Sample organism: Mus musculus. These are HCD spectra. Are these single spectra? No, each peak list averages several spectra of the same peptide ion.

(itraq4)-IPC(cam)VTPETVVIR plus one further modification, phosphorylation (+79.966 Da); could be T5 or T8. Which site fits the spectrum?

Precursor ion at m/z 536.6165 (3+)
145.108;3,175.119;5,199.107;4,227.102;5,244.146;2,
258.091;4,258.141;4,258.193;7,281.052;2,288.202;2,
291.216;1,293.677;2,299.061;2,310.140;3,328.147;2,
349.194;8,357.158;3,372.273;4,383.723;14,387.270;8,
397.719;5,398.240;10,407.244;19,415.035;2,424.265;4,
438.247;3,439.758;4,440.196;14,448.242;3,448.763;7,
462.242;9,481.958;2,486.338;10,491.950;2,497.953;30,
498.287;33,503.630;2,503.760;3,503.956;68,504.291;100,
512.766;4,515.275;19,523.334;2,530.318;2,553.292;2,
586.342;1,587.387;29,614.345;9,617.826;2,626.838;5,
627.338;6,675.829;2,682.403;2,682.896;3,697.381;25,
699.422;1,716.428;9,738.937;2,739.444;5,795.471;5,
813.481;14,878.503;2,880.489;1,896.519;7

(itraq4)-IPC(cam)VT(ph)PETVVIR, modified at T5. y7^2 at 407.244, y5 at 587.387 and y7 at 813.481: consistent with T5, not with T8.

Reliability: 99%
Peaks accounted for: 175.12 y1, 288.20 y2, 387.27 y3, 486.34 y4, 587.39 y5, 716.43 y6, 813.48 y7, 407.24 y7^2, 675.83 y11^2, 258.19 b1, 515.28 b3, 614.35 b4, 795.47 y7-18, 398.24 y7-18^2, 896.52 y8-98, 448.76 y8-98^2, 626.84 y11-98^2, 697.38 b5-98, 586.34 a4, 503.96 p-98^3, 199.11 PE-28 internal, 227.10 PE internal, 258.09 PC(cam) internal, 310.14 PET-18 internal, 328.15 PET internal, 357.16 PC(cam)V internal, 145.11 whole tag, 504.29 p-98^3 M+1, 627.34 y11-98^2 M+1